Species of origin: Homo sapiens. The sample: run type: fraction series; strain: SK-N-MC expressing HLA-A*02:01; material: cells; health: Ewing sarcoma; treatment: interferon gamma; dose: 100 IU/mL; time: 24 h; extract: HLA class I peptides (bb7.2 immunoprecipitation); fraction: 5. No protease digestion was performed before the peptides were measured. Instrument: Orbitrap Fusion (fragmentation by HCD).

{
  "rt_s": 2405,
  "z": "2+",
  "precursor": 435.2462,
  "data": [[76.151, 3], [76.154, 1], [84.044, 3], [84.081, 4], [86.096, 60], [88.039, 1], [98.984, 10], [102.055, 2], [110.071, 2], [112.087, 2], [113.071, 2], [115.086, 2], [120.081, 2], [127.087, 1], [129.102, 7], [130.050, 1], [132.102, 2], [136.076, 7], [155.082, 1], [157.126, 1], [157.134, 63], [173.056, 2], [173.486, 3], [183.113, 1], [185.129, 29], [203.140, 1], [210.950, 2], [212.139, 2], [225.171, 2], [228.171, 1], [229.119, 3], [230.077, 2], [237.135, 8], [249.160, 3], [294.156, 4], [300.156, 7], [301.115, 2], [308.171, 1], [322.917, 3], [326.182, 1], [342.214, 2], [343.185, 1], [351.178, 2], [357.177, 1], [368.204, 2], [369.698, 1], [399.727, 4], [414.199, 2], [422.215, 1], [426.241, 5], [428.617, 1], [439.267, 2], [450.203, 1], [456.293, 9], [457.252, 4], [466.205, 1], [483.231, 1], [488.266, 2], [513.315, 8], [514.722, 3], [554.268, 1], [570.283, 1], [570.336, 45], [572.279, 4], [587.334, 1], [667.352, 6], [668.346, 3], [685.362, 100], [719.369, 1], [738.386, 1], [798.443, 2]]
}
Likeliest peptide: ALDGGPRAL
Assignment confidence: almost certain, 99%
Mods: none | Calculated monoisotopic mass: 868.4767 Da | Error: +1.4 ppm | Backbone bonds with an ion: 7 of 8 | From protein: AP-5 complex subunit beta-1 (AP5B1, Q2VPB7) | Organism: Homo sapiens | Observed mass: 868.478 Da | Order not shown by the fragments: P6-R7
Peak labels: {"685.362": "y_7", "157.134": "a_2", "86.096": "Imm-L/I", "570.336": "y_6", "185.129": "b_2", "456.293": "y_4", "513.315": "y_5", "300.156": "b_3", "667.352": "b_7", "426.241": "precursor-H2O^2+", "399.727": "y_8^2+", "229.119": "internal LD", "132.102": "y_1", "798.443": "y_8", "342.214": "y_3-NH3", "368.204": "internal GGPR", "439.267": "y_4-NH3", "414.199": "b_5", "230.077": "internal DGG", "112.087": "Imm-R-NH3", "173.056": "internal DG", "343.185": "y_7^2+", "357.177": "b_4", "738.386": "b_8", "88.039": "Imm-D", "203.140": "y_2", "127.087": "internal GP-CO", "155.082": "internal GP", "369.698": "b_8^2+"}